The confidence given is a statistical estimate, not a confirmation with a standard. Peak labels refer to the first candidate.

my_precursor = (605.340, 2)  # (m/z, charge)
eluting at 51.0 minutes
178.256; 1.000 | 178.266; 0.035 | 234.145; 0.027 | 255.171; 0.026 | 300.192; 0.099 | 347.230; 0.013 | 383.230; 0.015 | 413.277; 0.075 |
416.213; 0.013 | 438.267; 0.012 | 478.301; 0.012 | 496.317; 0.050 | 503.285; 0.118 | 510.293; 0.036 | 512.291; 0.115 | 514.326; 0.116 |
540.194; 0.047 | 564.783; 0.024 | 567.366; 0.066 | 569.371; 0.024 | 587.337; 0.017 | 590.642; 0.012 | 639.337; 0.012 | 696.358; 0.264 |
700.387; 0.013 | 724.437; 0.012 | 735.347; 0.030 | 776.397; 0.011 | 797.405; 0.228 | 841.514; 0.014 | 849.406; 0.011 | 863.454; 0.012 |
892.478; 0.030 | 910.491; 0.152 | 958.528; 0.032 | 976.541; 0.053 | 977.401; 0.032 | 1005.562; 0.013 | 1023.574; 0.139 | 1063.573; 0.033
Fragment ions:
y2+	234.145
y3+	347.230
y4+	510.293
y5+	639.337
y6+	696.358
y7+	797.405
y8+	910.491
y9+	1023.574
y9++	512.291
b3+	300.192
b4+	413.277
b5+	514.326
b7+	700.387
b8+	863.454
b9+	976.541
b10+	1063.573
y8-H2O+	892.478
y9-H2O+	1005.562
y9-H2O++	503.285
b5-H2O+	496.317
b9-H2O+	958.528
First choice: SVILTGEYISK (0.99)
Molecular formula: C55H92N12O18 | Calculated monoisotopic mass: 1208.6653 Da | Matched intensity: 54% | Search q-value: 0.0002 | Protein: Actin-binding LIM protein 3 (ABLIM3, O94929) | Protein positions: 182-192 | Observed mass: 1208.665 Da | Stretches of unproven order: S1-V2

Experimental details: Taxonomy: Homo sapiens. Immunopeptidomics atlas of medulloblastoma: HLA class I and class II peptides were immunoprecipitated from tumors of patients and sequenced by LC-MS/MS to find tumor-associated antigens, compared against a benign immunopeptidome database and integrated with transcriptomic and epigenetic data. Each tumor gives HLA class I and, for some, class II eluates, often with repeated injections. The sample: material: brain tumor tissue; clinical group: medulloblastoma; extract: HLA class I immunoprecipitation (W6/32). Which protease was used? None; the peptides were measured undigested. Fragmentation by CID; spectra measured on Orbitrap Fusion Lumos.